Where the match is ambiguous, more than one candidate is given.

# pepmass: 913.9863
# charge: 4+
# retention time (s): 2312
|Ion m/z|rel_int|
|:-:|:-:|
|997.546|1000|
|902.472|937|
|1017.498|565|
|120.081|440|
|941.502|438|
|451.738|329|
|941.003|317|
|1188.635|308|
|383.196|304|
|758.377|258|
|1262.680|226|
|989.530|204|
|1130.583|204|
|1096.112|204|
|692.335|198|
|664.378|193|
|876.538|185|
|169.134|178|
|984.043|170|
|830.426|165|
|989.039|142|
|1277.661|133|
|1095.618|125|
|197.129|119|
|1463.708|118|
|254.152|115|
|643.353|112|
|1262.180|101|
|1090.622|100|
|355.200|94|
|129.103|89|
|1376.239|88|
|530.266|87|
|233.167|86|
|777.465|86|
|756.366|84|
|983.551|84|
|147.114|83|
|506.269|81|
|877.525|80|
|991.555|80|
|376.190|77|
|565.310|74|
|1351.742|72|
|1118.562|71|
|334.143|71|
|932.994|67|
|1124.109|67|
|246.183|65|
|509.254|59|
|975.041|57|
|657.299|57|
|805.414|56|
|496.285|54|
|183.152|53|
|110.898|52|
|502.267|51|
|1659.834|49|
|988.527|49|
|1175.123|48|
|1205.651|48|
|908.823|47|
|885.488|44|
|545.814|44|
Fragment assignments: 147.114 [y1], 246.183 [y2], 506.269 [y4], 692.335 [y6], 805.414 [y7], 902.472 [y8], 451.738 [y8^2+], 1017.498 [y9], 509.254 [y9^2+], 1130.583 [y10], 1277.661 [y11], 1463.708 [y13], 1659.834 [y15], 830.426 [y15^2+], 565.310 [b5], 664.378 [b6], 777.465 [b7], 876.538 [b8], 991.555 [b9], 496.285 [b9^2+], 1090.622 [b10], 545.814 [b10^2+], 1351.742 [b12], 941.003 [b17^2+], 997.546 [b18^2+], 1095.618 [b20^2+], 1124.109 [b21^2+], 1188.635 [b22^2+], 1262.180 [b23^2+], 1376.239 [b25^2+], 129.103 [y1-H2O], 988.527 [b18-H2O^2+], 989.039 [b18-NH3^2+], 169.134 [internal-PV-CO], 197.129 [internal-PV], 254.152 [internal-PVG], 334.143 [internal-GEF], 376.190 [internal-FLD], 383.196 [internal-PVGE], 530.266 [internal-PVGEF], 643.353 [internal-PVGEFL], 657.299 [internal-PLGEME], 120.081 [immonium F], 941.502 [b17^2+ iso1], 1096.112 [b20^2+ iso1], 1262.680 [b23^2+ iso1]
Top candidate: IGKEHVLVDVNFKSEGQIPVGEFLDPLGEMEVK [99%]
Mass error: +8.3 ppm
Source protein: Small ribosomal subunit protein bS1 (C3Y92_01540, A0A4P6HG13)
Residues whose order the peaks leave open: I1-H5, N11-F12, K13-Q17, P19-V20, G28-E29, M30-E31

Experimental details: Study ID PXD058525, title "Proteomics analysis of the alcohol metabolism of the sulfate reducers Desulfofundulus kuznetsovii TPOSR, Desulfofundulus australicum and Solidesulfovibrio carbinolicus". The sample: material: cells; genotype: wild type; treatment: electron donor: ethanol; dose: 20 mM; medium: sulfate basal medium with cobalt and vitamin B12; time: mid-exponential phase. The protease used was trypsin. The fragmentation method was HCD, and the measurements were made on Orbitrap Exploris 480.